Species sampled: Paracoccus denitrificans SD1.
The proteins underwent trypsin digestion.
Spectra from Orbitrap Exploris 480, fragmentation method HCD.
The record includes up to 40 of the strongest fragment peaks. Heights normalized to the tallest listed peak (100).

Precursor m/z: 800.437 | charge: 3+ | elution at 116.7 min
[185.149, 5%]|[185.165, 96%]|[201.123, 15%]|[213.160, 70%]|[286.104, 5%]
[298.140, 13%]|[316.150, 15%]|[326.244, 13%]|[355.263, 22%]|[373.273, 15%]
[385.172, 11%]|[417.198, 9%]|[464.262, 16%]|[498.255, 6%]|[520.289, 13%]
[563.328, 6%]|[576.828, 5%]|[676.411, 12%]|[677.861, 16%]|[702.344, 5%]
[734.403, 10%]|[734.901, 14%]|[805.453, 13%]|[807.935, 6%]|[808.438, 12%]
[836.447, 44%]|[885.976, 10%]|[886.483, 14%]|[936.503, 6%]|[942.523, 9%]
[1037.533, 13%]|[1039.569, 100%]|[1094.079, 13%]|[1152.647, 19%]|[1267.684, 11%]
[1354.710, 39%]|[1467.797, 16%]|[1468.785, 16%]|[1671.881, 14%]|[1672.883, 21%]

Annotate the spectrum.
mz,ion
464.262,y4
563.328,y5
676.411,y6
805.453,y7
942.523,y8
1039.569,y9
520.289,y9++
1152.647,y10
576.828,y10++
1267.684,y11
1354.710,y12
677.861,y12++
1467.797,y13
734.403,y13++
807.935,y14++
1671.881,y15
836.447,y15++
885.976,y16++
936.503,y17++
1037.533,y19++
1094.079,y20++
213.160,b2
326.244,b3
185.165,a2
201.123,internal LS
298.140,internal LSD-H2O
316.150,internal LSD
417.198,internal LSDT
734.901,y13++ 13C
886.483,y16++ 13C
1672.883,y15 13C

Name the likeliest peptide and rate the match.
VILSDTVGFISDLPHELVAAFR, probability 99%

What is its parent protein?
GTPase HflX (hflX, A1B9J3), residues 260 to 281.

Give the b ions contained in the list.
b2 and b3.

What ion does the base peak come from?
The ion y9 gives the peak at m/z 1039.569; it corresponds to the last 9 residues (PHELVAAFR), charge 1+.